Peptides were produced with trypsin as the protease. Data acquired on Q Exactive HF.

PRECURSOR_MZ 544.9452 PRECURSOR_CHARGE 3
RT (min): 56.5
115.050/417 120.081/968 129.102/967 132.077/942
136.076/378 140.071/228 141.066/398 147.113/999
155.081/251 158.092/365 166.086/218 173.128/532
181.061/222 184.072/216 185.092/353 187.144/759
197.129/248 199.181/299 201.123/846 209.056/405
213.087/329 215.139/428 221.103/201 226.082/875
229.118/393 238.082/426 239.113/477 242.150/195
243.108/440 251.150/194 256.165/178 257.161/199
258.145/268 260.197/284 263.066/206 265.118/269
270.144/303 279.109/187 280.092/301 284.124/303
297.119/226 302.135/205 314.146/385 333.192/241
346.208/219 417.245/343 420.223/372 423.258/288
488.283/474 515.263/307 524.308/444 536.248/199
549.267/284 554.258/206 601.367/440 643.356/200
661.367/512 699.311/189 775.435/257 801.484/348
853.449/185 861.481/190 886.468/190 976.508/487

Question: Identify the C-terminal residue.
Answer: Lysine (K)

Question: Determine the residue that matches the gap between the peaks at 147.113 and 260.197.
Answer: Subtraction gives 113.084, which matches the residue mass of leucine or isoleucine (L/I) (113.084).

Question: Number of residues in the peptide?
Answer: 14 amino acid residues.

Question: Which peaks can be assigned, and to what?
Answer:
m/z 147.113: y1+ +K
m/z 260.197: y2+ +L
m/z 423.258: y3+ +Y
m/z 524.308: y4+ +T
m/z 661.367: y5+ +H
m/z 861.481: y7+ +SI
m/z 976.508: y8+ +D
m/z 243.108: b2+ +NQ
m/z 314.146: b3+ +A
m/z 129.102: y1-H2O+
m/z 643.356: y5-H2O+
m/z 226.082: b2-NH3+
m/z 297.119: b3-NH3+
m/z 284.124: internal AET-H2O
m/z 302.135: internal AET
m/z 515.263: internal IHTY
m/z 136.076: imm Y

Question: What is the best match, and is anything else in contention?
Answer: NQAETLDSIHTYLK (firm)

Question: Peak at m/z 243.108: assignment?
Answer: The m/z 243.108 peak is b2+, meaning the first 2 residues (NQ), charge 1+.

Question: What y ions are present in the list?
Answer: y1, y2, y3, y4, y5, y7 and y8.

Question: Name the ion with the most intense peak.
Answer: The annotation at m/z 147.113 is y1+, which stands for the last residue (K), charge 1+.